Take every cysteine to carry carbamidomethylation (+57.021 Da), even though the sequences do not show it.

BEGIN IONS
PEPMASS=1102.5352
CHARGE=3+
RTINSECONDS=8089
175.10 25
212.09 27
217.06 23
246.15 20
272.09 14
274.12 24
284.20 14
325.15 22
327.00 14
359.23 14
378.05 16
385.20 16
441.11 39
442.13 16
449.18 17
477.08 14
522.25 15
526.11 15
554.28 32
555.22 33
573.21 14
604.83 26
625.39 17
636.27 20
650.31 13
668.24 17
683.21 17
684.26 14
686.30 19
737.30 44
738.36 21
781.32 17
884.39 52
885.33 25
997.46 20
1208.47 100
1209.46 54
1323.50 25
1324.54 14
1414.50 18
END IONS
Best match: TTSLSTLLSCICCGVSELDPNLFTNYLAR
Reliability: 0.90
PTMs: only the fixed ones | Calculated mass: 3304.5778 Da | Precursor error: +1.8 ppm | Intensity explained: 56% | Cleavages seen: 10 of 28 | Protein's organism: Salmonella phage | Precursor neutral mass: 3304.584 Da
Peak assignments: {"175.10": "y1+", "246.15": "y2+", "272.09": "b3-H2O+", "359.23": "y3+", "385.20": "b4-H2O+", "522.25": "y4+", "573.21": "b6-H2O+", "604.83": "y10++", "636.27": "y5+", "686.30": "b7-H2O+", "737.30": "y6+", "738.36": "y6+ isotope", "884.39": "y7+", "885.33": "y7+ isotope", "997.46": "y8+", "1208.47": "y10+", "1209.46": "y10+ isotope", "1323.50": "y11+", "1324.54": "y11+ isotope"}

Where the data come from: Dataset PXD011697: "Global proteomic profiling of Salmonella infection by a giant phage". Taxonomy: Salmonella phage SPN3US. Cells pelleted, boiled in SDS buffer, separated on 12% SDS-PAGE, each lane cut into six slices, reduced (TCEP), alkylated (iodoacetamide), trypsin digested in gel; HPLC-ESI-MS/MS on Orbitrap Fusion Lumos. Sample conditions: material: cells; medium: M9CA medium with glucose. The proteins were cleaved with trypsin. Spectra from Orbitrap Fusion Lumos. The fragment scans are low resolution (about ±0.5 m/z).